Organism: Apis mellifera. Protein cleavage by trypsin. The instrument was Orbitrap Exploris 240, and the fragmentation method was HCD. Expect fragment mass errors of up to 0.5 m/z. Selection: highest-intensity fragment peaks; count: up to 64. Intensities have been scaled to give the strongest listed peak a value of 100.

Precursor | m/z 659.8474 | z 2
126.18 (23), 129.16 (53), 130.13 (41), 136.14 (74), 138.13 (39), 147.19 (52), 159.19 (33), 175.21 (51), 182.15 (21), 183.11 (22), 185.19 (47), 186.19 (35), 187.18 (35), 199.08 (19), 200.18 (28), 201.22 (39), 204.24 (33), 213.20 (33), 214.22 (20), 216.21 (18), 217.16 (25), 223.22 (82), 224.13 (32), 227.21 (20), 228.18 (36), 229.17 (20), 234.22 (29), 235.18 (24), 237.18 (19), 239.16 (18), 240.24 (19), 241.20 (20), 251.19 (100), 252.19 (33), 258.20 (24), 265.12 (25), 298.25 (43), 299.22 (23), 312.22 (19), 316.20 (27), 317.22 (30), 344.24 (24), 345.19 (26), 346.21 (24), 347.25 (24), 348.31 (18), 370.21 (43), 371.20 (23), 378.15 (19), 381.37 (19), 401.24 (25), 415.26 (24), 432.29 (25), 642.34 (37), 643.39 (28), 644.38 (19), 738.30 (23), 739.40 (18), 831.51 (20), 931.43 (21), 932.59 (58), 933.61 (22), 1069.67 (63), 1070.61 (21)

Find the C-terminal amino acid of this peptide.
Residue: arginine (R).

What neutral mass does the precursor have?
1317.680 Da = 2 × (m/z − 1.00728).

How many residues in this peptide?
A total of 12 residues.

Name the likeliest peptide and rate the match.
HLHTEAALEAAR - 90%

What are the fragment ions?
b_2 (251.19), a_2 (223.22), y_1 (175.21), b_3-H2O (370.21), y_2-H2O (228.18), y_3 (317.22), y_9 (931.43)

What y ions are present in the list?
y1, y3 and y9.

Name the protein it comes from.
Alpha-2-macroglobulin receptor-associated protein (411533, A0A7M7R552), residues 313 to 324.